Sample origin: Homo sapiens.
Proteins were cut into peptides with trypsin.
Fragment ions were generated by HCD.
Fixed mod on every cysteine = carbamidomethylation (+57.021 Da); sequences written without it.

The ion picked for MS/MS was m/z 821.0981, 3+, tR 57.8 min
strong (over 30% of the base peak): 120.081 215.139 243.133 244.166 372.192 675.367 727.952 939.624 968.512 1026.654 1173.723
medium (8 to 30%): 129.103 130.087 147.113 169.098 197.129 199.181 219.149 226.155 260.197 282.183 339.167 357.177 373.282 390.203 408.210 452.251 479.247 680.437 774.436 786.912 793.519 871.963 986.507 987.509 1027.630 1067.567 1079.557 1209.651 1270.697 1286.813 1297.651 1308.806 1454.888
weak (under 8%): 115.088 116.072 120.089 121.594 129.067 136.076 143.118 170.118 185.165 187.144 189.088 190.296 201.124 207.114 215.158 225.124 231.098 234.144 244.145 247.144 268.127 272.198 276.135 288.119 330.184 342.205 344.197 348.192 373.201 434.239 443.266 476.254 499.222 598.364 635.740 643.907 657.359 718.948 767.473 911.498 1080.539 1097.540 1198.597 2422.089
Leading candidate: EIFVTEGLSFQLQGHVPVASSSK isolated at M+1, probability 90%
Modified residues: none; Formula: C111H174N28O35; Monoisotopic mass: 2459.2696 Da; Explained intensity: 47%; Cleavages seen: 12 of 22; Species: Homo sapiens; Precursor neutral mass: 2460.272 Da (M+1 peak); Order taken from the database: E1-I2, T5-Q11, L12-Q13, P17-V18
Peak identities: 675.37 y_7, 120.08 immonium F, 215.14 a_2, 243.13 b_2, 968.51 y_10, 372.19 b_3-H2O, 147.11 y_1, 129.10 y_1-H2O, 219.15 internal FV-CO, 986.51 y_19++, 774.44 y_8, 390.20 b_3, 1209.65 y_12, 197.13 internal VP, 1079.56 y_11-NH3, 479.25 y_5, 408.21 y_4, 130.09 y_1-NH3, 201.12 internal VT, 911.50 y_9, 330.18 internal FVT-H2O, 657.36 y_7-H2O, 225.12 b_2-H2O, 476.25 y_10-NH3++, 276.14 internal FQ, 348.19 internal FVT, 231.10 internal TE, 288.12 internal TEG, 247.14 internal FV, 234.14 y_2